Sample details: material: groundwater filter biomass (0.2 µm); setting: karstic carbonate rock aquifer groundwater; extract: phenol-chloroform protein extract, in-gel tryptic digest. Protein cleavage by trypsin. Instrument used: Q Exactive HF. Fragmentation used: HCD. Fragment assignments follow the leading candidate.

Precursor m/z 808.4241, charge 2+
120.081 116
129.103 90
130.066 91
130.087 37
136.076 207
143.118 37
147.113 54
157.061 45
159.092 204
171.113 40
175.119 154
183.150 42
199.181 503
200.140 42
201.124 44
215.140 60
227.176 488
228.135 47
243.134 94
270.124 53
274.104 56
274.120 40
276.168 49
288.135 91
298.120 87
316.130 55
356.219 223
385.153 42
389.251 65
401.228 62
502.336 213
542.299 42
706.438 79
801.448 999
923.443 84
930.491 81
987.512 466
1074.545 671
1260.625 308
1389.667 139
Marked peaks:
175.119 → y1+
276.168 → y2+
389.251 → y3+
502.336 → y4+
801.448 → y7+
401.228 → y7++
930.491 → y8+
987.512 → y9+
1074.545 → y10+
1260.625 → y11+
1389.667 → y12+
227.176 → b2+
356.219 → b3+
542.299 → b4+
199.181 → a2+
215.140 → int(LT)
243.134 → int(LE)
274.104 → int(SGE)
274.120 → int(WS)
288.135 → int(EW-CO)
298.120 → int(EW-H2O)
316.130 → int(EW)
159.092 → immonium W
Rank 1: LLEWSGEPSDILTR - 99%
Modifications: none
Theoretical neutral mass: 1614.8253 Da
Intensity explained: 82%
Cleavages seen: 10 of 13